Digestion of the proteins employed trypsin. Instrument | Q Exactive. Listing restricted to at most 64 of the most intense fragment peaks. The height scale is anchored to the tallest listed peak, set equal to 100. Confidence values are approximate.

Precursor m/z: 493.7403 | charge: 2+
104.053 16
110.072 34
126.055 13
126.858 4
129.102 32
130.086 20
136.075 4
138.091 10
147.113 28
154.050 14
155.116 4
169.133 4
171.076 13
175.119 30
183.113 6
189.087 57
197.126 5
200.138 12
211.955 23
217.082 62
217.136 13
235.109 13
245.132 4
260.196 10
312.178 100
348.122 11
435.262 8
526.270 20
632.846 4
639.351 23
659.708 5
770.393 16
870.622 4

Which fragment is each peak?
y1 +R 175.12, y2 +H 312.18, y4 +VD 526.27, y5 +I 639.35, y6 +M 770.39, b2 +SE 217.08, b3 +M 348.12, a2 189.09, MI-CO internal 217.14, MI internal 245.13, immonium M 104.05, immonium H 110.07

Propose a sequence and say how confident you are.
SEMIVDHR (confidence 99%)